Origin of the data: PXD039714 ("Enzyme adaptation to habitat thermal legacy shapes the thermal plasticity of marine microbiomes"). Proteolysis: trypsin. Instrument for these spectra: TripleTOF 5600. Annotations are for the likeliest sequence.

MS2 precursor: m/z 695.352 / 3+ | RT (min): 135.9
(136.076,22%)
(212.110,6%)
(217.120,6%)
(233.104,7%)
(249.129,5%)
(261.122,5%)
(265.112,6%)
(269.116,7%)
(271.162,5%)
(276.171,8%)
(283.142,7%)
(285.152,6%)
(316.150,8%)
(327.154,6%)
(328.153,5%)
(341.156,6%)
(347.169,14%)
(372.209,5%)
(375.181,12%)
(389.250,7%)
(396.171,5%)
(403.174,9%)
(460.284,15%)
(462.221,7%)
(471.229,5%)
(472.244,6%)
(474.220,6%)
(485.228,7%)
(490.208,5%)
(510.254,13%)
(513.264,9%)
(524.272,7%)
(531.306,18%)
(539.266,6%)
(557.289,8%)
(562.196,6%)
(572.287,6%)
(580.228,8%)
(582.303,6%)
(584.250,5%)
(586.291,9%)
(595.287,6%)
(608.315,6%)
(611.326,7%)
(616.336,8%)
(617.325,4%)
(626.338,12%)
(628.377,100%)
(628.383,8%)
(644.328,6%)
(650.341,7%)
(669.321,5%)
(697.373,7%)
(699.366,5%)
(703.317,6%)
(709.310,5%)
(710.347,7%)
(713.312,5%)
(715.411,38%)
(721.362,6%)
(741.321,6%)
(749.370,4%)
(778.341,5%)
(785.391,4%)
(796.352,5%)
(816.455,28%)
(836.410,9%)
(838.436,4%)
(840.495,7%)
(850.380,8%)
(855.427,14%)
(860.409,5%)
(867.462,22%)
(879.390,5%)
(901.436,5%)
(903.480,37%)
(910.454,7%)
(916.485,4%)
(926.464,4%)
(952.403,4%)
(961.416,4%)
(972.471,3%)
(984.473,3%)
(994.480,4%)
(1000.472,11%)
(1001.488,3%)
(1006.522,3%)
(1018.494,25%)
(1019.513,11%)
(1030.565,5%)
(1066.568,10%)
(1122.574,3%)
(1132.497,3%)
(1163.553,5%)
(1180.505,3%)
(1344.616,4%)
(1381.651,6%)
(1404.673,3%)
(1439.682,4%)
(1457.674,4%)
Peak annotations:
276.17 y2
389.25 y3
460.28 y4
628.38 y6
715.41 y7
816.46 y8
903.48 y9
1066.57 y10
644.33 b7
855.43 b10
1018.49 b11
836.41 y16-NH3++
626.34 b7-H2O
1000.47 b11-H2O
1163.55 b12-H2O
136.08 imm(Y)
Interpretation: AGIGPFTPGGYYSTSPAAITR (0.99)
Modifications: none | Theoretical neutral mass: 2083.0375 Da | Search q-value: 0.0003 | Observed mass: 2083.034 Da